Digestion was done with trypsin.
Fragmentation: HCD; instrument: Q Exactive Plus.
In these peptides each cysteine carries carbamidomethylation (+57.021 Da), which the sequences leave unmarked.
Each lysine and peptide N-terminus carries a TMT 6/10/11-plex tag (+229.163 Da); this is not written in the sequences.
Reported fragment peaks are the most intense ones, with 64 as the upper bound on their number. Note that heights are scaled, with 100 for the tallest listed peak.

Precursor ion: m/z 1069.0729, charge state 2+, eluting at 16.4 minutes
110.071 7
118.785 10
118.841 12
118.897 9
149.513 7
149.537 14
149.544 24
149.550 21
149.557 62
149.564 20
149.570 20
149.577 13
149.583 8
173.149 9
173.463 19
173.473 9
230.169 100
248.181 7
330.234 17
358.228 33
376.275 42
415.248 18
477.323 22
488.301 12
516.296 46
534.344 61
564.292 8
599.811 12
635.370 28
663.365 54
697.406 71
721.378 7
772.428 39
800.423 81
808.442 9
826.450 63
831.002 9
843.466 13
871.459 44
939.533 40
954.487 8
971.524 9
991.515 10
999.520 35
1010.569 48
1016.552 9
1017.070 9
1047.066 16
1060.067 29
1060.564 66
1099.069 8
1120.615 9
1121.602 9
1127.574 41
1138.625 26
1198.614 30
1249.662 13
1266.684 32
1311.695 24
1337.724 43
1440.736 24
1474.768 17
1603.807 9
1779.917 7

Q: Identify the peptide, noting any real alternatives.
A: QGTFHAQQAIEYGTK (99%)

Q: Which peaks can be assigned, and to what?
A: imm. H 110.071, cleaved tag 230.169, a1 330.234, b1 358.228, y1 376.275, b2 415.248, y2 477.323, a3 488.301, b3 516.296, y3 534.344, b8^2 564.292, b9^2 599.811, a4 635.370, b4 663.365, y4 697.406, a5 772.428, b5 800.423, y5-H2O 808.442, y5 826.450, a6 843.466, b6 871.459, y6 939.533, a7 971.524, b7 999.520, y7 1010.569, prec-H2O^2 1060.067, prec-NH3^2 1060.564, y8-H2O 1120.615, y8-NH3 1121.602, b8 1127.574, y8 1138.625, b9 1198.614, y9-NH3 1249.662, y9 1266.684, b10 1311.695, y10 1337.724, b11 1440.736, y11 1474.768, b12 1603.807, y14 1779.917

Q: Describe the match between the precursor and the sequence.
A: Theory gives m/z 1069.0758; the error is then -2.7 ppm.

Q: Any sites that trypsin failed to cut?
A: No.

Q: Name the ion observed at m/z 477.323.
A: m/z 477.323 is y2: the last 2 residues (TK), charge 1+.